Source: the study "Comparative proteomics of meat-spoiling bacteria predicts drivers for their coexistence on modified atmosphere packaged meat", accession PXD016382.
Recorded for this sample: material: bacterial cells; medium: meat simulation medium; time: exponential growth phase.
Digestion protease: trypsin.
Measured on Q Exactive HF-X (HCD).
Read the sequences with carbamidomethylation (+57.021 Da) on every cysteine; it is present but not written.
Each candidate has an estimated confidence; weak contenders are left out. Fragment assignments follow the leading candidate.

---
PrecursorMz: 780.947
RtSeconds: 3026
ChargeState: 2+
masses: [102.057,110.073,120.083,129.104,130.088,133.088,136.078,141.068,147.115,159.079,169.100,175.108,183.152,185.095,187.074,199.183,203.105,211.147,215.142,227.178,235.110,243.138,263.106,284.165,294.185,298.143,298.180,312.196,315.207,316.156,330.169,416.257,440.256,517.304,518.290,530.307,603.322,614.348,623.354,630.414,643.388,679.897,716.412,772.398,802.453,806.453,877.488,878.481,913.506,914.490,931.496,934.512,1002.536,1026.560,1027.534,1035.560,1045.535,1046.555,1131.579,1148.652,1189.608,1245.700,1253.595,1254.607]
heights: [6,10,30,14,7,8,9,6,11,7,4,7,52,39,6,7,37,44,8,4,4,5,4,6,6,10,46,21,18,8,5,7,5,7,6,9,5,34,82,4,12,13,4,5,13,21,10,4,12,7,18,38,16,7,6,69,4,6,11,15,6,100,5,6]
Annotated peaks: y1 +K (147.115), y3 +PA (315.207), y4 +T (416.257), y6 +LN (643.388), y7 +Y (806.453), y8 +A (877.488), y9 +G (934.512), y10 +T (1035.560), y10^2 (518.290), y11 +L (1148.652), y12 +P (1245.700), y12^2 (623.354), y13^2 +I (679.897), b2 +TT (203.105), y1-18 (129.104), y1-17 (130.088), y12-18^2 (614.348), b2-18 (185.095), b3-18 (298.180), a2 (175.108), TG-18 internal (141.068), TG internal (159.079), PA internal (169.100), IP-28 internal (183.152), IP internal (211.147), TI internal (215.142), AY internal (235.110), TIP-18 internal (294.185), TIP internal (312.196), PLTGA internal (440.256), PLTGAY internal (603.322), immonium Y (136.078)
Sequence: TTIPLTGAYLNTPAK, probability 99%
Chemical formula: C71H117N17O22
Theoretical neutral mass: 1559.8559 Da
Intensity explained: 74%
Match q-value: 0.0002
Taxon: Carnobacterium maltaromaticum